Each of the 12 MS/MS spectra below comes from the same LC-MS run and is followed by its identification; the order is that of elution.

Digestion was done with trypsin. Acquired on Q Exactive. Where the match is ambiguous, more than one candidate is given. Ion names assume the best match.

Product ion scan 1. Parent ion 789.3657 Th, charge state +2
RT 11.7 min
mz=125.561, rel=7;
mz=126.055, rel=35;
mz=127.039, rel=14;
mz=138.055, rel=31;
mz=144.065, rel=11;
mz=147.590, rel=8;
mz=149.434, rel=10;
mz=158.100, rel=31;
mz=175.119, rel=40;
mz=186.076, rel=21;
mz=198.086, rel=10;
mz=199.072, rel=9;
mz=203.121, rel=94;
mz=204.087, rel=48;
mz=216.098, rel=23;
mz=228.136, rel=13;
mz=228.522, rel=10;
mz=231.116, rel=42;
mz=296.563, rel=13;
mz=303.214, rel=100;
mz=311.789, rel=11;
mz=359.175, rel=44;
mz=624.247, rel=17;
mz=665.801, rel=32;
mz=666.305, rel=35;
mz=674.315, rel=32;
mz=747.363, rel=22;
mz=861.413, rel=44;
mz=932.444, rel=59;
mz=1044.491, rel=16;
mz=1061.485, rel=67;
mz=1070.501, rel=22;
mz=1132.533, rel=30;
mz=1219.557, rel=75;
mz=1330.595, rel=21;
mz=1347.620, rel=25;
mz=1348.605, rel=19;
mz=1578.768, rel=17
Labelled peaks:
  175.119 y1 +R
  303.214 y2 +K
  747.363 y6
  861.413 y7 +N
  932.444 y8 +A
  1061.485 y9 +E
  1132.533 y10 +A
  1219.557 y11 +S
  1347.620 y12 +Q
  674.315 y12++
  231.116 b2 +MV
  359.175 b3 +Q
  1330.595 y12-NH3
  665.801 y12-NH3++
  203.121 a2
  198.086 internal-QS-H2O
  216.098 internal-QS
  228.136 internal-VQ
  666.305 y12-NH3++ 13C
Assignment: MVQSAEANAEEDKR (prob. 0.99)

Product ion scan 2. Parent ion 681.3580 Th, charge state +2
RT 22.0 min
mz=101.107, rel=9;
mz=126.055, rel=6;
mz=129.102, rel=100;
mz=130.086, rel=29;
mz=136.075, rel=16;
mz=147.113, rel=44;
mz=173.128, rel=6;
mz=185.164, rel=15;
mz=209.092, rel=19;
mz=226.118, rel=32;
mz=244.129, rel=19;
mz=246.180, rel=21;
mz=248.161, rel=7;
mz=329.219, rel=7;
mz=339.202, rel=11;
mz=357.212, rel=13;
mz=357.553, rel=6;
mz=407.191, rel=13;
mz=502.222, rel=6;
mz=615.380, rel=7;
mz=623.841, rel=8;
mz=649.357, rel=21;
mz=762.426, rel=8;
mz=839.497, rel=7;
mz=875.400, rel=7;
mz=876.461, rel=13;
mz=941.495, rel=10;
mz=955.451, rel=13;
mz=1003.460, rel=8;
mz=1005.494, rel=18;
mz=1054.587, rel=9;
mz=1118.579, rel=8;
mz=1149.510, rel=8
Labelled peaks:
  147.113 y1 +K
  246.180 y2 +V
  615.380 y6
  762.426 y7 +M(ox)
  876.461 y8 +N
  1005.494 y9 +E
  1118.579 y10 +L
  623.841 y11++ +K
  244.129 b2 +DK
  357.212 b3 +L
  875.400 b8
  1003.460 b9 +Q
  502.222 b9++
  129.102 y1-H2O
  130.086 y1-NH3
  1054.587 y10-CH4SO
  226.118 b2-H2O
  339.202 b3-H2O
  329.219 a3
  649.357 p-CH4SO++
  101.107 immonium K
Assignment: DKLENM(ox)GAQLVK (prob. 0.99)

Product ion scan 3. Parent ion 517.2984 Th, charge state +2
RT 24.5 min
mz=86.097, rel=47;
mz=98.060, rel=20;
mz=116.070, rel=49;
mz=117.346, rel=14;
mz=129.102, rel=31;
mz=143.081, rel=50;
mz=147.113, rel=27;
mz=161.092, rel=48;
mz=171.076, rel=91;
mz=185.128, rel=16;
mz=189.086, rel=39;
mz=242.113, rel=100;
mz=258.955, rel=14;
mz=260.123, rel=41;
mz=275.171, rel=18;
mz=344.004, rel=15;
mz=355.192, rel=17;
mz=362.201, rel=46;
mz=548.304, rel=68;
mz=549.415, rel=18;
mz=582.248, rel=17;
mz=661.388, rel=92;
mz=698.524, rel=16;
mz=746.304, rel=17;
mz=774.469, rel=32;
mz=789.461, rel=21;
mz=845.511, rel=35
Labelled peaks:
  147.113 y1 +K
  275.171 y2 +Q
  362.201 y3 +S
  548.304 y5 +SV
  661.388 y6 +L
  774.469 y7 +L
  845.511 y8 +A
  189.086 b2 +ST
  260.123 b3 +A
  129.102 y1-H2O
  171.076 b2-H2O
  242.113 b3-H2O
  355.192 b4-H2O
  161.092 a2
  185.128 internal-AL
  86.097 immonium L/I
Assignment: STALLSVSQK (prob. 0.99)

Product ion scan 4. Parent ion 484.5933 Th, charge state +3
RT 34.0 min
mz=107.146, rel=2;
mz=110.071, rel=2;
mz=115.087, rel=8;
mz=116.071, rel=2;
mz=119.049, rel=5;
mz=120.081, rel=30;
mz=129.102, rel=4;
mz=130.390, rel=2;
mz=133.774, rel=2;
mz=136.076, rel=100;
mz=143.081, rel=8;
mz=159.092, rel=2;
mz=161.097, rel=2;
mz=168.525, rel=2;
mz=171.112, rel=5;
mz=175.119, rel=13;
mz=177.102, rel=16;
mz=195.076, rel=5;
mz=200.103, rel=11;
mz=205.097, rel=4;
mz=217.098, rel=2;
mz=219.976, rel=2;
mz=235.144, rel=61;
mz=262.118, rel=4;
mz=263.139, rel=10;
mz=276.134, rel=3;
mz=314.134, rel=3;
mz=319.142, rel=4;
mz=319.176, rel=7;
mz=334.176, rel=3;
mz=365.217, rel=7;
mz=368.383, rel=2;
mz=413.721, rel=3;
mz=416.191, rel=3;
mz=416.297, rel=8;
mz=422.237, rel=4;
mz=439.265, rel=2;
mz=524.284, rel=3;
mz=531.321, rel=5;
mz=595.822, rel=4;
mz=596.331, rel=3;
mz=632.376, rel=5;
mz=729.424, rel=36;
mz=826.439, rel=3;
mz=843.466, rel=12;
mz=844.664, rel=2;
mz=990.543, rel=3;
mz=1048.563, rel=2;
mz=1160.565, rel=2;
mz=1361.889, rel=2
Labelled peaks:
  175.119 y1 +R
  416.297 y3 +LK
  531.321 y4 +D
  632.376 y5 +T
  729.424 y6 +P
  365.217 y6++
  843.466 y7 +N
  422.237 y7++
  990.543 y8 +F
  524.284 y9++ +G
  263.139 b2 +YV
  334.176 b3 +A
  826.439 y7-NH3
  413.721 y7-NH3++
  235.144 a2
  115.087 internal-AA-CO
  143.081 internal-AA
  171.112 internal-VA
  177.102 internal-GF-CO
  200.103 internal-AAG
  205.097 internal-GF
  262.118 internal-FN
  276.134 internal-AGF
  314.134 internal-PTD
  319.142 internal-GFN
  416.191 internal-GFNP
  120.081 immonium F
  136.076 immonium Y
Assignment: YVAAGFNPTDLKR (prob. 0.99)

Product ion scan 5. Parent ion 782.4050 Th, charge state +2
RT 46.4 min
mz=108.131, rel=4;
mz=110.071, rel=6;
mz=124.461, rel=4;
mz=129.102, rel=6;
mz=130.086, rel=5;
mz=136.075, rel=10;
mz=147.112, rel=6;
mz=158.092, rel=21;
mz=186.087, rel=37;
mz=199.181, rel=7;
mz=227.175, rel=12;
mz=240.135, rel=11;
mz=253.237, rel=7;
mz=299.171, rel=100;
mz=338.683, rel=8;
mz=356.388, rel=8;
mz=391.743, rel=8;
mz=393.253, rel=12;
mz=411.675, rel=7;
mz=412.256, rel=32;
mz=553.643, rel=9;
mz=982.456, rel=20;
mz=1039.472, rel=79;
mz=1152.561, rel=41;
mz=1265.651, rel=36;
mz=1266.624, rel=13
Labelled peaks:
  147.112 y1 +K
  393.253 y3 +FV
  982.456 y9
  1039.472 y10 +G
  1152.561 y11 +L
  1265.651 y12 +L
  186.087 b2 +NA
  299.171 b3 +I
  412.256 b4 +L
  129.102 y1-H2O
  130.086 y1-NH3
  158.092 a2
  199.181 internal-IL-CO
  227.175 internal-IL
Assignment: NAILLGGSSDNEFVK (prob. 0.99)

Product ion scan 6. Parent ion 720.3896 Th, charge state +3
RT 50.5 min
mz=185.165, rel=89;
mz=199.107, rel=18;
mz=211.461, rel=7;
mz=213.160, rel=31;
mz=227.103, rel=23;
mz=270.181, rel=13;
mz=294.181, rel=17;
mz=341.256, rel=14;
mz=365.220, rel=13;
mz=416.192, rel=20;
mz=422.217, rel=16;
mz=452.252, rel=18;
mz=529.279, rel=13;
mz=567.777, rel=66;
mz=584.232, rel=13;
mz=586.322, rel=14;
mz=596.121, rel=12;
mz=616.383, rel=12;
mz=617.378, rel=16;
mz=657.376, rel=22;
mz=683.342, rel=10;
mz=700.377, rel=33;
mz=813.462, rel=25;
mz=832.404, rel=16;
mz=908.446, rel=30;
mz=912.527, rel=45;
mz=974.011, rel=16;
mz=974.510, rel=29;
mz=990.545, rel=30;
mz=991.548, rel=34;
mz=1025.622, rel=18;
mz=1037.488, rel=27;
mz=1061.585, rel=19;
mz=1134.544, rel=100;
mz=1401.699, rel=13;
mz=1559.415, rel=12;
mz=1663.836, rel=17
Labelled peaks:
  294.181 y2 +FK
  365.220 y3 +A
  452.252 y4 +S
  908.446 y8
  1037.488 y9 +E
  1134.544 y10 +P
  567.777 y10++
  974.011 y18++
  213.160 b2 +VI
  270.181 b3 +G
  912.527 b9
  1025.622 b10 +L
  185.165 a2
  199.107 internal-PE-CO
  227.103 internal-PE
  416.192 internal-PGFN
  529.279 internal-PGFNL
  584.232 internal-PEENN
  974.510 y18++ 13C
Assignment: VIGVKPGFNLPEENNVSAFK (prob. 0.90)

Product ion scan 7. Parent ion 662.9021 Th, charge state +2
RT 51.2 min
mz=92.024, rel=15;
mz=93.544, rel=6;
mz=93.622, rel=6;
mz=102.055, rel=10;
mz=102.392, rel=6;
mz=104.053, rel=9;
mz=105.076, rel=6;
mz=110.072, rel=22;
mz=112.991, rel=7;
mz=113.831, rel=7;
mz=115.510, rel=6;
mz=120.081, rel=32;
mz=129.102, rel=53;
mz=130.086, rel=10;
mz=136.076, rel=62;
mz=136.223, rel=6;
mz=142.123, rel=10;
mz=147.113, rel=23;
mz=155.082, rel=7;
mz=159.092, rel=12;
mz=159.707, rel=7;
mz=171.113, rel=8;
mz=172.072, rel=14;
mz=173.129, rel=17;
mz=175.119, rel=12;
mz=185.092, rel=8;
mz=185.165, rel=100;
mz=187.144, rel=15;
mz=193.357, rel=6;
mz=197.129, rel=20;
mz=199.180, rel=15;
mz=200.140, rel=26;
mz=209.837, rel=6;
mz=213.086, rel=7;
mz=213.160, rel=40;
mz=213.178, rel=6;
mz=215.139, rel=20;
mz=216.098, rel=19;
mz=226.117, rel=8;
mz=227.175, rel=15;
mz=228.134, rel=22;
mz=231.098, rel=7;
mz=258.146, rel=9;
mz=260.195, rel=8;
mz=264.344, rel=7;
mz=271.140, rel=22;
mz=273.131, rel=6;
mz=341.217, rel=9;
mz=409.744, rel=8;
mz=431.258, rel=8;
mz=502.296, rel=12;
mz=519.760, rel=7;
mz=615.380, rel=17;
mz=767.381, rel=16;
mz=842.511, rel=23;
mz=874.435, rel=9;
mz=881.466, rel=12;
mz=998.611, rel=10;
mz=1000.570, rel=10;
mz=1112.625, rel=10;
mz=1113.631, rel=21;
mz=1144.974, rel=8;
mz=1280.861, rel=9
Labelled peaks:
  147.113 y1 +K
  431.258 y4 +NAV
  502.296 y5 +A
  615.380 y6 +L
  842.511 y8 +NI
  998.611 y10 +GV
  1112.625 y11 +N
  213.160 b2 +IV
  129.102 y1-H2O
  130.086 y1-NH3
  185.165 a2
  271.140 internal-VNG
  341.217 internal-NIL
Assignment: IVNGVNILANAVK (prob. 0.99)

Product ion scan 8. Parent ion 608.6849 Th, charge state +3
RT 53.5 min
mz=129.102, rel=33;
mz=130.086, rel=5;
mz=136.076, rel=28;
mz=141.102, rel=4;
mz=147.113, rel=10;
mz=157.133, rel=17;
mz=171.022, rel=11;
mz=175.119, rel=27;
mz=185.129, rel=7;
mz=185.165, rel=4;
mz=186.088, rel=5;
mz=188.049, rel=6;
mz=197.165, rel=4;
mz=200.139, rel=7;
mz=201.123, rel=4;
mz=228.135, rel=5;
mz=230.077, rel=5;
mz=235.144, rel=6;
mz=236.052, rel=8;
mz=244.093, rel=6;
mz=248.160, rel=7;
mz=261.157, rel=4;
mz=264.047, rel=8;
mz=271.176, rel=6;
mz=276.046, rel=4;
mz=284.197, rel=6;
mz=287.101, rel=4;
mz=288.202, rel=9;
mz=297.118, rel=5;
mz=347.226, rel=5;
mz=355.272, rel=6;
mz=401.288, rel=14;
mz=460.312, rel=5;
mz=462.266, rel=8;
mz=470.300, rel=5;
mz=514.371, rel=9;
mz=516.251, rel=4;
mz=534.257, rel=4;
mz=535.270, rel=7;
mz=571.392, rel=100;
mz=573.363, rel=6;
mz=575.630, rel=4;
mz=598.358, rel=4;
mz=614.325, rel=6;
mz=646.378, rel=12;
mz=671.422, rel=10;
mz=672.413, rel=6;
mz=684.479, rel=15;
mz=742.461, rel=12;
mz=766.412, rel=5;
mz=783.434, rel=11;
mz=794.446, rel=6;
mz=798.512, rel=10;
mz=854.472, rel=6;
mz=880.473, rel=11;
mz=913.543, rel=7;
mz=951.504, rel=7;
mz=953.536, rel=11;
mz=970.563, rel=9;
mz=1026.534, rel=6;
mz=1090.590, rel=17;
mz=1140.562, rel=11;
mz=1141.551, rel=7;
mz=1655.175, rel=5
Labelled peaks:
  175.119 y1 +R
  288.202 y2 +L
  401.288 y3 +L
  514.371 y4 +L
  571.392 y5 +G
  684.479 y6 +I
  798.512 y7 +N
  913.543 y8 +D
  970.563 y9 +G
  355.272 b3 +KLL
  470.300 b4 +D
  598.358 b5 +Q
  783.434 b7 +GQ
  854.472 b8 +A
  1026.534 b10 +GD
  1140.562 b11 +N
  271.176 y2-NH3
  953.536 y9-NH3
  766.412 b7-NH3
  186.088 internal-QG
  200.139 internal-NI-CO
  228.135 internal-NI
  230.077 internal-DN
  244.093 internal-DQ
  284.197 internal-IGL
Assignment: KLLDQGQAGDNIGLLLR (prob. 0.99)

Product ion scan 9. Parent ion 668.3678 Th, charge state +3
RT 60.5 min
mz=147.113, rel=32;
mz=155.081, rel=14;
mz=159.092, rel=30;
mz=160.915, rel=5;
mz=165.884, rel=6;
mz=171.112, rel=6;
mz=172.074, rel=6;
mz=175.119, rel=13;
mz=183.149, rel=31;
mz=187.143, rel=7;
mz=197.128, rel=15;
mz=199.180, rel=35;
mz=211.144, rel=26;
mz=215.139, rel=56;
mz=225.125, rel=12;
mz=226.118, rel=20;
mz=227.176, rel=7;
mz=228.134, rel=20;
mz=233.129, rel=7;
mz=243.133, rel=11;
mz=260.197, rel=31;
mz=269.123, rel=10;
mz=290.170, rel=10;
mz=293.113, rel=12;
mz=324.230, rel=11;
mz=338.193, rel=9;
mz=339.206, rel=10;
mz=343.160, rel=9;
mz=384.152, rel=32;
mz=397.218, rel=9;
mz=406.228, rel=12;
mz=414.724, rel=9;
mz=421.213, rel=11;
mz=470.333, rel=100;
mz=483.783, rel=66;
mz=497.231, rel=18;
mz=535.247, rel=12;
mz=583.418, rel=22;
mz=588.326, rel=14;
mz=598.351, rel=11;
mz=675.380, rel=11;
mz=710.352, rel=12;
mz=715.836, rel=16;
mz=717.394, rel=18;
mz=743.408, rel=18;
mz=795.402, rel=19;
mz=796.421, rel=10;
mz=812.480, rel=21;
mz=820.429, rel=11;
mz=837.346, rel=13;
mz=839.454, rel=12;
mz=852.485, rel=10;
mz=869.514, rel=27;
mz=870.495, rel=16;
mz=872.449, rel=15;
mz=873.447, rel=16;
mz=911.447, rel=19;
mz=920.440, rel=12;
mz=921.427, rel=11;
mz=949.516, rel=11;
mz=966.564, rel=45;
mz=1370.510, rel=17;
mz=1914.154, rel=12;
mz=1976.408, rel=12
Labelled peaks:
  147.113 y1 +K
  260.197 y2 +I
  187.143 y3++ +I
  470.333 y4 +P
  583.418 y5 +I
  812.480 y7 +ND
  869.514 y8 +G
  966.564 y9 +P
  483.783 y9++
  243.133 b2 +EL
  598.351 b5 +LNK
  872.449 b15++
  852.485 y8-NH3
  225.125 b2-H2O
  743.408 b6-H2O
  873.447 b7-NH3
  215.139 a2
  155.081 internal-PG
  183.149 internal-IP-CO
  199.180 internal-LL-CO
  211.144 internal-IP
  227.176 internal-LL
  228.134 internal-LN
  269.123 internal-PGN
  293.113 internal-YE
  324.230 internal-IPI
  343.160 internal-NDI
  384.152 internal-PGND
  497.231 internal-PGNDI
  535.247 internal-NKYE
Assignment: ELLNKYEFPGNDIPIIK (prob. 0.99)

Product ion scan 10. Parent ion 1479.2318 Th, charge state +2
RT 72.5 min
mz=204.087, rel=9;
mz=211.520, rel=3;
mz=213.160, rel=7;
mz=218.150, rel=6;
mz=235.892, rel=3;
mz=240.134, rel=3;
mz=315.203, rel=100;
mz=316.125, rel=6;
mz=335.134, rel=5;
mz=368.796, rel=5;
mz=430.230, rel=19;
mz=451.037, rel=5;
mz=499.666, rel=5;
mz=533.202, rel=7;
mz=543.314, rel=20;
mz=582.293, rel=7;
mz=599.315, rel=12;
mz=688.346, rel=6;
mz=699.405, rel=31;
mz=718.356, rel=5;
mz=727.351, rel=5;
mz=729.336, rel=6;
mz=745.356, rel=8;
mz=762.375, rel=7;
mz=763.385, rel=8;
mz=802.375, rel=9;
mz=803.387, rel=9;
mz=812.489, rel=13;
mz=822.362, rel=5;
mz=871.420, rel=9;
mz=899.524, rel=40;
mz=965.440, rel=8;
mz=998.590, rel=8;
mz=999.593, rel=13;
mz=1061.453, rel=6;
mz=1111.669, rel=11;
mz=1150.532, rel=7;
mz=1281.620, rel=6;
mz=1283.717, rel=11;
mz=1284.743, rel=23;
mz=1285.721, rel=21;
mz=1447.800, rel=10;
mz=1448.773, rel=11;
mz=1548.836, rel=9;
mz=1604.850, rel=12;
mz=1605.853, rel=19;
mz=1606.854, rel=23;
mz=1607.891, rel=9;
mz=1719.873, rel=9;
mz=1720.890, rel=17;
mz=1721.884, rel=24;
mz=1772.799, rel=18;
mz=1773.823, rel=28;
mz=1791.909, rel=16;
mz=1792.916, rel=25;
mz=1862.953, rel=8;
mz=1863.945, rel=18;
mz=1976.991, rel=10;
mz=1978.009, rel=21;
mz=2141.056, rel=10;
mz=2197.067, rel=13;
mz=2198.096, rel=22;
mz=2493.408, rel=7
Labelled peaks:
  218.150 y2 +AK
  315.203 y3 +P
  430.230 y4 +D
  543.314 y5 +L
  699.405 y7 +GV
  812.489 y8 +L
  899.524 y9 +S
  998.590 y10 +V
  1111.669 y11 +L
  1283.717 y13 +GD
  1604.850 y16 +GTY
  1719.873 y17 +D
  213.160 b2 +VL
  599.315 b7
  762.375 b8 +Y
  582.293 b7-NH3
  745.356 b8-NH3
  802.375 b9-NH3
  965.440 b10-NH3
  316.125 internal-GSGN
  335.134 internal-GNY
  1605.853 y16 13C
  1606.854 y16 13C2
  1720.890 y17 13C
  1721.884 y17 13C2
Assignment: VLAGSGNYGYNAADGTYGDLVSLGVLDPAK (prob. 0.99)

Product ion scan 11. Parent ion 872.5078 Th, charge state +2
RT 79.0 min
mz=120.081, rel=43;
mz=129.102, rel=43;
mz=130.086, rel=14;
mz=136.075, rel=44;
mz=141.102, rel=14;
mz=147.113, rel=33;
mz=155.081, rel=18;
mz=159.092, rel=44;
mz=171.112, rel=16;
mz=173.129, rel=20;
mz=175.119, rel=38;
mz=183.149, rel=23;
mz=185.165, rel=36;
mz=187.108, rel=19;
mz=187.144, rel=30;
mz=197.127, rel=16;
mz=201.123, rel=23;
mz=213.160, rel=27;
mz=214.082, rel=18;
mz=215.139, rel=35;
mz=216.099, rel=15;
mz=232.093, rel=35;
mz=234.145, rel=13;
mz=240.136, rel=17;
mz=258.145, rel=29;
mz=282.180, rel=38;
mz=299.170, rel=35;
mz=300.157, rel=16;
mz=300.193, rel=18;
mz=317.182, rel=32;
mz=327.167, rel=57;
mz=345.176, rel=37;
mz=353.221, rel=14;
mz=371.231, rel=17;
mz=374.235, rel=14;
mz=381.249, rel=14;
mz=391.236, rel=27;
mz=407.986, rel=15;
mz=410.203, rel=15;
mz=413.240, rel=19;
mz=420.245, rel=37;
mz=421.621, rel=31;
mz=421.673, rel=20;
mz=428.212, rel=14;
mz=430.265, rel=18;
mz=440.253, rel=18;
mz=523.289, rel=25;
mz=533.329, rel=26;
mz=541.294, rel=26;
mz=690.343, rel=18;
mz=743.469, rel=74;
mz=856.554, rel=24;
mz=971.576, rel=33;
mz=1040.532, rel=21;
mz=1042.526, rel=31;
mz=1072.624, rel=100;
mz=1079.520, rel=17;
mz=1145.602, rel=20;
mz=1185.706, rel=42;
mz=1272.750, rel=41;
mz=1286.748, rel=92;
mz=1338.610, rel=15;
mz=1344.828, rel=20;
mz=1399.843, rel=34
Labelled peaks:
  147.113 y1 +K
  234.145 y2 +S
  420.245 y4 +SV
  533.329 y5 +L
  743.469 y7 +PL
  856.554 y8 +L
  971.576 y9 +D
  1072.624 y10 +T
  1185.706 y11 +L
  1286.748 y12 +T
  1399.843 y13 +L
  232.093 b3 +SGS
  345.176 b4 +I
  129.102 y1-H2O
  130.086 y1-NH3
  214.082 b3-H2O
  327.167 b4-H2O
  440.253 b5-H2O
  541.294 b6-H2O
  317.182 a4
  240.136 internal-GSI-H2O
  258.145 internal-GSI
  282.180 internal-LSV-H2O
  300.193 internal-LSV
  371.231 internal-GSIL
Assignment: SGSILTLTDLPLLSVSK (prob. 0.99)

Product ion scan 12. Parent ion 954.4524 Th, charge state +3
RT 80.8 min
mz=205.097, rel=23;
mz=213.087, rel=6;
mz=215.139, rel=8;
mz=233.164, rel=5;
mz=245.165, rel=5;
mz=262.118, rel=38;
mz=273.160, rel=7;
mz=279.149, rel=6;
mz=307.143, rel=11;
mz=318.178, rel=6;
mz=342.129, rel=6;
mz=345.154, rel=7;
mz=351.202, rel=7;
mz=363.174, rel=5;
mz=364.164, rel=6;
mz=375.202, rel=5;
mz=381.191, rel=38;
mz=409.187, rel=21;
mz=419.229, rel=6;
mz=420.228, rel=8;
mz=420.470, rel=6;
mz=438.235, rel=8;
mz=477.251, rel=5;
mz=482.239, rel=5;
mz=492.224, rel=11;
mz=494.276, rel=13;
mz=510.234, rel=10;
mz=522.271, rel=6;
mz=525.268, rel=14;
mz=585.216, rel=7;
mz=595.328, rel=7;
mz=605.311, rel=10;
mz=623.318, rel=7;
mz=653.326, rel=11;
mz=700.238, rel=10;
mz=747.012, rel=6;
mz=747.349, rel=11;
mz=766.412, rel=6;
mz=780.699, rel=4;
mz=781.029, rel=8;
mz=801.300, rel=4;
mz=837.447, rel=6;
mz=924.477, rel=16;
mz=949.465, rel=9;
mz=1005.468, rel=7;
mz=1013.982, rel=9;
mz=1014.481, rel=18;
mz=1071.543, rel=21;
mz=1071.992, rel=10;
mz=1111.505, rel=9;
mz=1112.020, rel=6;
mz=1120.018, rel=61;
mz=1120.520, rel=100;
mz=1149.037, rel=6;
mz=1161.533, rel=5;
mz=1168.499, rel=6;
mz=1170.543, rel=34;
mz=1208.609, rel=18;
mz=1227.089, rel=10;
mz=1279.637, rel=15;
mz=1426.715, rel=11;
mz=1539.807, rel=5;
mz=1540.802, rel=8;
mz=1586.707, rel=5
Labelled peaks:
  351.202 y3 +GFK
  438.235 y4 +S
  525.268 y5 +S
  653.326 y6 +Q
  766.412 y7 +I
  837.447 y8 +A
  419.229 y8++
  924.477 y9 +S
  1071.543 y10 +F
  1208.609 y11 +H
  1279.637 y12 +A
  1426.715 y13 +F
  1539.807 y14 +L
  949.465 y18++
  1013.982 y19++ +E
  1120.018 y21++ +PD
  1170.543 y22++ +T
  1227.089 y23++ +I
  205.097 b2 +GF
  262.118 b3 +G
  409.187 b4 +F
  522.271 b5 +I
  623.318 b6 +T
  420.228 y4-H2O
  1005.468 y19-NH3++
  1111.505 y21-NH3++
  1161.533 y22-H2O++
  605.311 b6-H2O
  381.191 a4
  494.276 a5
  595.328 a6
  213.087 internal-PD
  215.139 internal-IT
  342.129 internal-PDE
  585.216 internal-PDEGGE
  1014.481 y19++ 13C
  1120.520 y21++ 13C
  1540.802 y14 13C
Assignment: GFGFITPDEGGEDLFAHFSAIQSSGFK (prob. 0.99)